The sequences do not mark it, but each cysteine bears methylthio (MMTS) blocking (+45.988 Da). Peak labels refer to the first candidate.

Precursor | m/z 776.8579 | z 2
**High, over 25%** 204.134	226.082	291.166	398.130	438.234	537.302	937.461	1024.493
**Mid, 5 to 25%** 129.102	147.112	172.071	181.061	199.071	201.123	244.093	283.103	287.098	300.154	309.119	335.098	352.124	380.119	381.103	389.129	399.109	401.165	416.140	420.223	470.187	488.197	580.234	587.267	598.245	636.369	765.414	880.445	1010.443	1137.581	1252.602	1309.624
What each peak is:
| m/z | ion |
|---|---|
| 147.112 | y1 |
| 204.134 | y2 |
| 291.166 | y3 |
| 438.234 | y4 |
| 537.302 | y5 |
| 636.369 | y6 |
| 765.414 | y7 |
| 880.445 | y8 |
| 937.461 | y9 |
| 1024.493 | y10 |
| 1137.581 | y11 |
| 1252.602 | y12 |
| 1309.624 | y13 |
| 244.093 | b2 |
| 416.140 | b4 |
| 129.102 | y1-H2O |
| 420.223 | y4-H2O |
| 226.082 | b2-H2O |
| 283.103 | b3-H2O |
| 398.130 | b4-H2O |
| 598.245 | b6-H2O |
| 172.071 | internal NG |
| 201.123 | internal LS |
| 287.098 | internal NGD |
| 389.129 | internal SGDE |
| 401.165 | internal GDEV |
Match: ENGDLSGDEVVFSGK (confidence 99%)
Elemental formula: C65H101N17O27; Monoisotopic mass: 1551.7053 Da; Error: -2.6 ppm; Cleavages seen: 13 of 14; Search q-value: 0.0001; Measured neutral mass: 1551.701 Da; Order taken from the database: E1-N2

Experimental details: Origin (species): Marchantia polymorpha. The protease here was trypsin. Fragmentation by HCD; spectra measured on Orbitrap Exploris 480.